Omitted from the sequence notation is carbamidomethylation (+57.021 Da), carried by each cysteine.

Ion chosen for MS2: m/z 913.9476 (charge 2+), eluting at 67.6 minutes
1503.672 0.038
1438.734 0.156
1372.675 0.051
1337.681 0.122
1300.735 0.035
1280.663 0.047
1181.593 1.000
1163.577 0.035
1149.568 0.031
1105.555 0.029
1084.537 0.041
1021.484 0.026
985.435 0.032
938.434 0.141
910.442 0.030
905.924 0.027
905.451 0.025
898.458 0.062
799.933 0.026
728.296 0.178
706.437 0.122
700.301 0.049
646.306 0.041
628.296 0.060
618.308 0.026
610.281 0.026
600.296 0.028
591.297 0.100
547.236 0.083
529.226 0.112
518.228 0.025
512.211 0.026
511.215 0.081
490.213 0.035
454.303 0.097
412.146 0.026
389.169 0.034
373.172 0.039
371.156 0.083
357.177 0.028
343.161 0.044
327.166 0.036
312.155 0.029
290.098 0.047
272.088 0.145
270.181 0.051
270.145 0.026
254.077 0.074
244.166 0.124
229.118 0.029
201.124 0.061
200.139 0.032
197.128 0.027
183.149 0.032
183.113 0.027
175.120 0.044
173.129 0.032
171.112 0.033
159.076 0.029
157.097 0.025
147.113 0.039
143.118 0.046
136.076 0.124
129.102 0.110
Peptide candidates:
#1 DSSVTGVPWCFHPLPK - 0.99
Error: -0.8 ppm
Share of listed intensity explained: 65%
Backbone bonds with an ion: 10 of 15
Protein: Trefoil factor 2 (TFF2, Q03403)
Location: 60-75
Protein's organism: Homo sapiens
Precursor neutral mass: 1825.881 Da
Residues whose order the peaks leave open: D1-S3, C10-H12, P13-L14
What each peak is: 1181.593 (y9) | 728.296 (int(PWCFH)) | 1438.734 (y12) | 272.088 (b3-H2O) | 244.166 (y2) | 1337.681 (y11) | 529.226 (b6-H2O) | 129.102 (y1-H2O) | 591.297 (y9(2+)) | 454.303 (y4) | 371.156 (b4-H2O) | 547.236 (b6) | 898.458 (y7) | 201.124 (int(VT)) | 628.296 (b7-H2O) | 290.098 (b3) | 1280.663 (y10) | 1084.537 (y8) | 646.306 (b7) | 147.113 (y1) | 490.213 (b5) | 389.169 (b4) | 173.129 (int(VT-CO)) | 159.076 (int(TG)) | 197.128 (int(VP)) | 183.113 (int(VT-H2O)) | 618.308 (a7) | 157.097 (int(GV))

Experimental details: Taxonomy: Homo sapiens. Fragmentation: HCD.